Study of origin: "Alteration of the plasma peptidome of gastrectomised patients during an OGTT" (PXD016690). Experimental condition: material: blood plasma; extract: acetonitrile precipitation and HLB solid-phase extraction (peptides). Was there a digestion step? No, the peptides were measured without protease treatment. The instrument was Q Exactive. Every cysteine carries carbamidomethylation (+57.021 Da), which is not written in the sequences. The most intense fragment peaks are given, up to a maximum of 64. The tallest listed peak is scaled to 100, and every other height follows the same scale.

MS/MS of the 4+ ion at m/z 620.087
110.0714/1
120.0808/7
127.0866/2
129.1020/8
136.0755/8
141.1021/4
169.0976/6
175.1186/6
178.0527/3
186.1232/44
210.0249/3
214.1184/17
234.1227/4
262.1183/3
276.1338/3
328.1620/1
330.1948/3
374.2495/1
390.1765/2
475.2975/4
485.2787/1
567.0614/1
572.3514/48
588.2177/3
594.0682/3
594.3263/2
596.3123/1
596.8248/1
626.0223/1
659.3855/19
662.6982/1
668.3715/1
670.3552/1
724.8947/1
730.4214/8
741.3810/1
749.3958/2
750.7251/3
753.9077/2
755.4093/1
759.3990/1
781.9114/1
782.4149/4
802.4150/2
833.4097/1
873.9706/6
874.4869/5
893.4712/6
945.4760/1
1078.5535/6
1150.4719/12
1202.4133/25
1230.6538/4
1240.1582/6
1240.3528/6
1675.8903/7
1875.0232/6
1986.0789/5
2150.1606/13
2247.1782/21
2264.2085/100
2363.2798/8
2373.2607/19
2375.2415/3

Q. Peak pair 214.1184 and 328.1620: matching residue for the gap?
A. Delta = 114.0436; match: asparagine (N) (residue mass 114.0429).

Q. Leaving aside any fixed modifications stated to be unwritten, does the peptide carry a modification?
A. No modifications to list.

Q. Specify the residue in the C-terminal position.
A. Arginine, i.e. R.

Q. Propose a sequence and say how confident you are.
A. NVNFQKAINEKLGQYASPTAKR
Posterior probability: 0.99
Other contenders: none in contention

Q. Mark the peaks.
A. {"120.08": "F immonium", "136.08": "Y immonium", "175.12": "y1", "186.12": "a2", "214.12": "b2", "234.12": "internal NF-CO", "262.12": "internal NF", "276.13": "internal FQ", "328.16": "b3", "330.19": "y6^2+", "374.25": "y3", "390.18": "internal NFQ", "475.30": "y4", "572.35": "y5", "659.39": "y6", "668.37": "y18^3+", "724.89": "y13^2+", "730.42": "y7", "755.41": "y20^3+", "781.91": "y14^2+", "802.42": "b7", "873.97": "y16^2+", "893.47": "y8", "1078.55": "y10", "1675.89": "y15", "1875.02": "y17", "1986.08": "y18-NH3", "2150.16": "y19", "2247.18": "y20-NH3", "2264.21": "y20", "2363.28": "y21"}

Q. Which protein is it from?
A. Complement C4-A (C4A, P0C0L4), residues 680 to 701 (shared; other genes: 1).

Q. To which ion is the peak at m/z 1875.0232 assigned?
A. m/z: 1875.0232 | Ion: y17 | Description: the last 17 residues (KAINEKLGQYASPTAKR), charge 1+

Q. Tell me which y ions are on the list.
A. y1, y3, y4, y5, y6, y7, y8, y10, y13, y14, y15, y16, y17, y18, y19, y20 and y21.